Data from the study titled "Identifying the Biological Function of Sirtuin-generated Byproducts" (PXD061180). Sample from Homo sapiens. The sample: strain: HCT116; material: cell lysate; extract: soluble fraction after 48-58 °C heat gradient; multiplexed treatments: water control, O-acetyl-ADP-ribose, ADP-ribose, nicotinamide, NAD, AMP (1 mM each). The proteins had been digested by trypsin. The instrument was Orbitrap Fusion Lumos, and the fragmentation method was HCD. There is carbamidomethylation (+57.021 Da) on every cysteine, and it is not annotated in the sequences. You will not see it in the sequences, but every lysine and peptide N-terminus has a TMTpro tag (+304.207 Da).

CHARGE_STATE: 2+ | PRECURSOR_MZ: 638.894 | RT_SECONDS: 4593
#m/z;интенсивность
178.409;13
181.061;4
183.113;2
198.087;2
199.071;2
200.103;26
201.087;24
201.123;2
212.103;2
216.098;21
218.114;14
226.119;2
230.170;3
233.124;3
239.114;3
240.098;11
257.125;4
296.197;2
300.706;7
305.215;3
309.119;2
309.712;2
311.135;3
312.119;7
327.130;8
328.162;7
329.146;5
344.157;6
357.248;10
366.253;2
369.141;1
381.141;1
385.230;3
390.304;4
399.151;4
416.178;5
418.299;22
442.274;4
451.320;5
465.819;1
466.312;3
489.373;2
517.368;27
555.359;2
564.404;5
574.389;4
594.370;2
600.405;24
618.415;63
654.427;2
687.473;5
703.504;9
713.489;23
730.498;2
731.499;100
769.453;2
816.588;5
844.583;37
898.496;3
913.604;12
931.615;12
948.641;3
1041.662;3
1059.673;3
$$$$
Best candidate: LVTLISQQA
Reliability: 0.99
Monoisotopic mass: 1275.7723 Da; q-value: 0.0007; Observed mass: 1275.773 Da; Residues the ladder does not order: Q8-A9
Explained peaks: 218.114 y2 +QA, 418.299 b1 +L, 517.368 b2 +V, 618.415 b3 +T, 731.499 b4 +L, 844.583 b5 +I, 931.615 b6 +S, 1059.673 b7 +Q, 200.103 y2-H2O, 201.087 y2-NH3, 328.162 y3-H2O, 329.146 y3-NH3, 416.178 y4-NH3, 600.405 b3-H2O, 713.489 b4-H2O, 913.604 b6-H2O, 1041.662 b7-H2O, 390.304 a1, 489.373 a2, 703.504 a4, 816.588 a5, 183.113 internal-VT-H2O, 198.087 internal-SQ-H2O, 201.123 internal-VT, 216.098 internal-SQ, 257.125 internal-QQ, 344.157 internal-SQQ, 305.215 intact tag